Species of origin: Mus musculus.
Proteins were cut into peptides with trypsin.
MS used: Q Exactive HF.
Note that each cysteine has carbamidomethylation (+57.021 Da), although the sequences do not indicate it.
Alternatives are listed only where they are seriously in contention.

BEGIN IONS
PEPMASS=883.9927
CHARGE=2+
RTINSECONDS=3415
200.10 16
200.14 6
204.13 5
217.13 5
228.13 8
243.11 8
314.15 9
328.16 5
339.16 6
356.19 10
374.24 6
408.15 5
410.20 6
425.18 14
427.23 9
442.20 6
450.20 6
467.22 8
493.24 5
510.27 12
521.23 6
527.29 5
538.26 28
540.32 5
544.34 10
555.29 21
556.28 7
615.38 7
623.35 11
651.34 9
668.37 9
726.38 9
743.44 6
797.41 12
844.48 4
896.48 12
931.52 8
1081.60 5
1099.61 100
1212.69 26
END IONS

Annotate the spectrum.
{"y2": 204.13, "y4": 374.24, "y5": 544.34, "y6": 615.38, "y8": 743.44, "y9": 844.48, "y10": 931.52, "y12": 1099.61, "y13": 1212.69, "b3": 200.10, "b4": 328.16, "b5": 442.20, "b6": 555.29, "b7": 668.37, "y12-H2O": 1081.60, "b5-NH3": 425.18, "b6-NH3": 538.26, "b7-NH3": 651.34, "a6": 527.29, "NI-CO internal": 200.14, "NI internal": 228.13, "QN internal": 243.11, "AQN internal": 314.15, "QNI internal": 356.19, "AQNI internal": 427.23}

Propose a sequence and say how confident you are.
* GAAQNIIPASTGAAK(ac)AVGK (99%)

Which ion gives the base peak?
Ion y12 is the peak at m/z 1099.61: the last 12 residues (PASTGAAKAVGK), charge 1+.